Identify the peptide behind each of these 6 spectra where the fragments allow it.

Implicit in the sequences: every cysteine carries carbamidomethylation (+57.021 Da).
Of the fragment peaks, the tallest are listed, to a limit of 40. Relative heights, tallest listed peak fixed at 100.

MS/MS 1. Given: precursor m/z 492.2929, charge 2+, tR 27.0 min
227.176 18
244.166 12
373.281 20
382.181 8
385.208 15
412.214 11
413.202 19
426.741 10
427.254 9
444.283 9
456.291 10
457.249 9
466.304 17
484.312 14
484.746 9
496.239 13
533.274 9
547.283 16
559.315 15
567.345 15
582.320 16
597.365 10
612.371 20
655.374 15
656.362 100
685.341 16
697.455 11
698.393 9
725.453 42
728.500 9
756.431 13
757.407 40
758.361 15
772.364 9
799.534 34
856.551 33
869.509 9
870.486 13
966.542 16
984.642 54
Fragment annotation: -
Potential peptides: none found
Precursor neutral mass: 982.571 Da

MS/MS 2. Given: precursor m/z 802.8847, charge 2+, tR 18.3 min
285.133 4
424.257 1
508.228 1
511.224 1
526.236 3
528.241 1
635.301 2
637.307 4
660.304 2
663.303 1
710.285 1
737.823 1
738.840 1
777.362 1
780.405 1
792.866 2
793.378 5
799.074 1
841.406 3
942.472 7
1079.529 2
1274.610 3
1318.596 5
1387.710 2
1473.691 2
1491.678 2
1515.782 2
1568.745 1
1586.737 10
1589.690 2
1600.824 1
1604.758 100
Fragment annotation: -
Potential peptides: unassigned
Precursor neutral mass: 1603.755 Da

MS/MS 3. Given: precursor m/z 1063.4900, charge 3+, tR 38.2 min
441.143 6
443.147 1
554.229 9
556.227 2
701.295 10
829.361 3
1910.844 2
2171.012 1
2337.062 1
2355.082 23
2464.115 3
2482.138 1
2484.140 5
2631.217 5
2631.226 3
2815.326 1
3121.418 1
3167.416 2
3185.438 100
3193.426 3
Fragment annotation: -
Potential peptides: unidentified
Precursor neutral mass: 3187.448 Da

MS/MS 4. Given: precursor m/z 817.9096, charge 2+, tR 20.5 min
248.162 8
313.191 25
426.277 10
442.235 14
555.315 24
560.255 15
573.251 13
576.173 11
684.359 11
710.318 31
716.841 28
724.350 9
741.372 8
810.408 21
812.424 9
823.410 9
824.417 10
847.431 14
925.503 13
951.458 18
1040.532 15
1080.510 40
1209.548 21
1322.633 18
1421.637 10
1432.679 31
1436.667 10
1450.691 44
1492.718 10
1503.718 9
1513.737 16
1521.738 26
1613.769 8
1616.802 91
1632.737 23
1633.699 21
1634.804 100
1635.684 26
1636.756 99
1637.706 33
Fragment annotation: -
Potential peptides: no reliable match
Precursor neutral mass: 1633.805 Da

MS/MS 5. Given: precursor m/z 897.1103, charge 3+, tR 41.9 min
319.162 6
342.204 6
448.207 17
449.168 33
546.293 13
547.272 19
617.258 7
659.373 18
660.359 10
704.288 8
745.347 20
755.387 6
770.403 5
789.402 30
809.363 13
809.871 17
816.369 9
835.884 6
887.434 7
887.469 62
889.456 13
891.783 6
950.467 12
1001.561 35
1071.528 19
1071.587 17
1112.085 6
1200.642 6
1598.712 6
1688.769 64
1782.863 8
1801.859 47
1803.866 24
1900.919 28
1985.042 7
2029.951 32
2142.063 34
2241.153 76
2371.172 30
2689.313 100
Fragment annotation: -
Potential peptides: no confident match
Precursor neutral mass: 2688.309 Da

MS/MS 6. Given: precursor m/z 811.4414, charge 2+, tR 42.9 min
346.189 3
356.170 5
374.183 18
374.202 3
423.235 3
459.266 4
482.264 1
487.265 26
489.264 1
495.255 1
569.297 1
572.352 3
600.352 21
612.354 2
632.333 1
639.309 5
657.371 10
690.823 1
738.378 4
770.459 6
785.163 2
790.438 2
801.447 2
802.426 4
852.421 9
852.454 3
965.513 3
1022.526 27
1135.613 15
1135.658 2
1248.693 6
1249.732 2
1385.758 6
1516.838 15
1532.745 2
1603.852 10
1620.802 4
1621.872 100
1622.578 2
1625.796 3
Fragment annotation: -
Potential peptides: no reliable match
Precursor neutral mass: 1620.868 Da

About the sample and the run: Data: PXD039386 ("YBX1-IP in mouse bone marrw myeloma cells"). The sample analysed here came from Mus musculus. Proteins interacting with YBX1 were immunoprecipitated from total lysate of mouse bone marrow myeloma cells using a YBX1 antibody and identified by mass spectrometry. Sample conditions: material: bone marrow myeloma cells; treatment: immunoprecipitation with anti-YBX1 antibody; extract: YBX1 immunoprecipitate, in-gel trypsin digest. The protease used was trypsin. Precursors were fragmented using CID; instrument: Q Exactive HF.